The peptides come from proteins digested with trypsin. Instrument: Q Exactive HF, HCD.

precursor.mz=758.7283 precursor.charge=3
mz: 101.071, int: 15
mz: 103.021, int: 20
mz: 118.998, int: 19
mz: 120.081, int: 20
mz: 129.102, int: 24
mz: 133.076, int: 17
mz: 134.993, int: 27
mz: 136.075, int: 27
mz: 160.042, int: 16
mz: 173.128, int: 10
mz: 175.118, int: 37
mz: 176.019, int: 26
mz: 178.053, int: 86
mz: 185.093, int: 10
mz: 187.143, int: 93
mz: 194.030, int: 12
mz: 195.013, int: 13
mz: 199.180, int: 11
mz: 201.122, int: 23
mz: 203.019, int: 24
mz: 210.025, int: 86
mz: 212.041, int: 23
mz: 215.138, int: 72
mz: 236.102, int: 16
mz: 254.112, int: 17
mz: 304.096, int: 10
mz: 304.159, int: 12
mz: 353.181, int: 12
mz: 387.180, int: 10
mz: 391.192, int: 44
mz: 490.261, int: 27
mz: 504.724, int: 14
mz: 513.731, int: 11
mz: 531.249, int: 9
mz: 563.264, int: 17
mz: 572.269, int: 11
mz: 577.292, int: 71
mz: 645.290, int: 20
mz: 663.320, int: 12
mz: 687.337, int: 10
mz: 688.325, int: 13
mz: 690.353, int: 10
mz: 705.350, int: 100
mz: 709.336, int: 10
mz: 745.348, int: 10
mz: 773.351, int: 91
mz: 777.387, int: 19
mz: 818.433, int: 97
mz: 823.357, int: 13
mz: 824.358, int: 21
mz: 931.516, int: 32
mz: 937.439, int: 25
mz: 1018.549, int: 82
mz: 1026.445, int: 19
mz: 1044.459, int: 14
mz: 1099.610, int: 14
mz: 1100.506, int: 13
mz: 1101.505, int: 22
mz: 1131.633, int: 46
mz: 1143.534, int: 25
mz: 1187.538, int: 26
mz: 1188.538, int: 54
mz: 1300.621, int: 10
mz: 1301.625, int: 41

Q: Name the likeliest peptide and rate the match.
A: SRESANQPSSVLSLLQSVSER (firm, 99%)

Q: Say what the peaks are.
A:
m/z 705.350: y6
m/z 818.433: y7
m/z 773.351: b7
m/z 1018.549: y9
m/z 577.292: y5
m/z 1131.633: y10
m/z 391.192: y3
m/z 175.118: y1
m/z 931.516: y8
m/z 490.261: y4
m/z 1143.534: b11
m/z 201.122: internal LS
m/z 645.290: b6
m/z 563.264: b11-H2O++
m/z 101.071: imm(Q)
m/z 1044.459: b10
m/z 688.325: y6-NH3
m/z 663.320: b13-H2O++
m/z 353.181: y6++
m/z 304.159: y2
m/z 513.731: b10-H2O++
m/z 572.269: b11++
m/z 387.180: b7++
m/z 687.337: y6-H2O
m/z 173.128: internal LS-CO
m/z 185.093: internal PS
m/z 531.249: b5

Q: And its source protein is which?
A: Beta/gamma crystallin domain-containing protein 3 (Crybg3, Q80W49), residues 149 to 169.

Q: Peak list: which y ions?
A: y1, y2, y3, y4, y5, y6, y7, y8, y9 and y10.

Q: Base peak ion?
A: Ion y6 is the peak at m/z 705.350: the last 6 residues (QSVSER), charge 1+.